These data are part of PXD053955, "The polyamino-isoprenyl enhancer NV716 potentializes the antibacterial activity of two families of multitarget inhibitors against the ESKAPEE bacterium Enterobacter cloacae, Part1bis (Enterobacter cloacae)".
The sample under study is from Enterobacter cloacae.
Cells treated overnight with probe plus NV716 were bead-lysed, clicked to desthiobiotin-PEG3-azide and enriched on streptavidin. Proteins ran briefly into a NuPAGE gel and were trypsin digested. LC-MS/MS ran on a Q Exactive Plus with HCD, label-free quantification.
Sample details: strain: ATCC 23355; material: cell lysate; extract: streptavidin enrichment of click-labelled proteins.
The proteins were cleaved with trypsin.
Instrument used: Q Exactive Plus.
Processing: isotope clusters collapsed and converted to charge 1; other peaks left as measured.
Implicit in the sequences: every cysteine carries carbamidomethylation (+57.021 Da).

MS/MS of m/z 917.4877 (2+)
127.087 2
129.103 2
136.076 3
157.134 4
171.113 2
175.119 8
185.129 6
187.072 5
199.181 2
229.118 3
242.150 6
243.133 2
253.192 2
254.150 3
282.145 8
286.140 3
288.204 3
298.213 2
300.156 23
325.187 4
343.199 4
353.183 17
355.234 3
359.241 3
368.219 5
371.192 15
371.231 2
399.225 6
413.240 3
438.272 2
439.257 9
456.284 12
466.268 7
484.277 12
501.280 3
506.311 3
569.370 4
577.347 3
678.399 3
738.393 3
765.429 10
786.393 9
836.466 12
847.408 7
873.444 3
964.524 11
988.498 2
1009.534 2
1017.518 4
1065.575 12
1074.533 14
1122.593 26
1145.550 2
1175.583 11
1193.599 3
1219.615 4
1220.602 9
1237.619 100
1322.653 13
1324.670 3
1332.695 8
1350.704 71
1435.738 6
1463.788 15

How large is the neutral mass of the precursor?
(m/z − 1.00728) × 2 = 1832.961 Da.

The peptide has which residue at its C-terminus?
The residue is arginine (R).

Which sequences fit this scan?
* EGLALLN[Deamidated]GTQASTAFALR: almost certain, 99%

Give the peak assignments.
m/z 157.134: int. LA-CO
m/z 171.113: int. GL
m/z 175.119: y1
m/z 185.129: int. LA
m/z 187.072: b2
m/z 229.118: int. LN[Deamidated]
m/z 242.150: int. GLA
m/z 282.145: b3-H2O
m/z 286.140: int. LN[Deamidated]G
m/z 288.204: y2
m/z 298.213: int. LAL
m/z 300.156: b3
m/z 343.199: a4
m/z 353.183: b4-H2O
m/z 355.234: int. GLAL
m/z 359.241: y3
m/z 371.192: b4
m/z 399.225: int. LLN[Deamidated]G
m/z 413.240: int. ALLN[Deamidated]
m/z 456.284: a5
m/z 466.268: b5-H2O
m/z 484.277: b5
m/z 506.311: y4
m/z 577.347: y5
m/z 678.399: y6
m/z 765.429: y7
m/z 836.466: y8
m/z 964.524: y9
m/z 1065.575: y10
m/z 1122.593: y11
m/z 1219.615: y12-H2O
m/z 1220.602: y12-NH3
m/z 1237.619: y12
m/z 1332.695: y13-H2O
m/z 1350.704: y13
m/z 1463.788: y14

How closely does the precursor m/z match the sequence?
The theoretical value, m/z 917.4889, yields a relative error of -1.3 ppm.

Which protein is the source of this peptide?
Histidine ammonia-lyase (hutH, A0AAW6SCQ8), residues 190 to 207 (not unique: other genes encoding it, 1).

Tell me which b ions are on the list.
b2, b3, b4 and b5.